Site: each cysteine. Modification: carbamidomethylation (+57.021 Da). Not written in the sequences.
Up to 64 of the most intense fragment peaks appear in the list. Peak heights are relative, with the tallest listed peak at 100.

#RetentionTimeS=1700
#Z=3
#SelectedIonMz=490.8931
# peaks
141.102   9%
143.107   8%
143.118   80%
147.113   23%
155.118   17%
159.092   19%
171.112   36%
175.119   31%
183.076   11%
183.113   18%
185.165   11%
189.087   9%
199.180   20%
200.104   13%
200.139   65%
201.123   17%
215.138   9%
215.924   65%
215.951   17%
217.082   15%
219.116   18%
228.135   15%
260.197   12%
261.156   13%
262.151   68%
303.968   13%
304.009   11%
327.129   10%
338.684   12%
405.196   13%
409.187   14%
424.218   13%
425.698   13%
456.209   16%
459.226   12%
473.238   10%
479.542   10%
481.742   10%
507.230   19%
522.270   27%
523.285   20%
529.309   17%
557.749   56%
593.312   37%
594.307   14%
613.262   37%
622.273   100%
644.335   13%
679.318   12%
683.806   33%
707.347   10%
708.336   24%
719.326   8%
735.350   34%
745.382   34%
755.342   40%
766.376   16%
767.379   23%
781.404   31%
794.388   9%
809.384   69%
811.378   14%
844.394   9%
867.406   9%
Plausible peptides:
1) NLETYCEETRR	0.99
Chemical formula: C59H95N19O23S; Mass error: +0.4 ppm; Matched intensity: 23%; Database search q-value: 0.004; Species: Bos taurus
Annotated peaks: y1 175.119, a2 200.139, b2 228.135, y6(2+) 425.698, y7(2+) 507.230, y8(2+) 557.749, y9-H2O(2+) 613.262, y9(2+) 622.273

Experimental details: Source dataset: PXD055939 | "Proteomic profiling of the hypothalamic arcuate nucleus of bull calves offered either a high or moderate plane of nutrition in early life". The sample comes from Bos taurus. The study asks how a high versus moderate plane of nutrition from 2 to 12 weeks of age affects the proteome of the hypothalamic arcuate nucleus in dairy bull calves, in the context of earlier reproductive development. Arcuate nucleus tissue was collected at 12 weeks of age from calves in both diet groups and analysed by label-free proteomics, alongside miRNA and mRNA sequencing. Sample details: material: hypothalamic arcuate nucleus. Cleaved with trypsin. Measured on Q Exactive HF (HCD).